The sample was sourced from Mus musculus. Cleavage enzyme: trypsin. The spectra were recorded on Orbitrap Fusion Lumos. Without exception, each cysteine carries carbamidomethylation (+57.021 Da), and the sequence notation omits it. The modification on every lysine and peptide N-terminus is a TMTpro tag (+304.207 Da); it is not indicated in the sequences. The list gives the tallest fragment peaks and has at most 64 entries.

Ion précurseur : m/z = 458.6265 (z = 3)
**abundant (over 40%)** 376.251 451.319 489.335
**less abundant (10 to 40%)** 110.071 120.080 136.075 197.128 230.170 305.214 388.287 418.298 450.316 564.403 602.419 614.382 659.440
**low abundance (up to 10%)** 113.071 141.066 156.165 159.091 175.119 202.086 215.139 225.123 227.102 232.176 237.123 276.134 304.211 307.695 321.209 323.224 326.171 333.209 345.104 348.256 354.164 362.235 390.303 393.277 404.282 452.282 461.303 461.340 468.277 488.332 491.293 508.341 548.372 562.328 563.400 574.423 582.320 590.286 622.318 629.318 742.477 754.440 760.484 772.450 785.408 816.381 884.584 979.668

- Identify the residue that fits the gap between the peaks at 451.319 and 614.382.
  Difference 163.063, in line with tyrosine (Y) (residue mass 163.063).

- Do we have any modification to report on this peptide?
  No modification to report.

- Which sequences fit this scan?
  ALLGTYK
Assignment confidence: 99%

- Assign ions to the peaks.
  136.075 -> immonium Y; 305.214 -> whole tag; 307.695 -> y2^2; 348.256 -> a1; 376.251 -> b1; 451.319 -> y1; 461.340 -> a2; 489.335 -> b2; 574.423 -> a3; 602.419 -> b3; 614.382 -> y2; 659.440 -> b4; 742.477 -> b5-H2O; 754.440 -> y4-H2O; 760.484 -> b5; 772.450 -> y4

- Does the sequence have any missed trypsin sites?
  No, none.

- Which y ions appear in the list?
  y1, y2 and y4.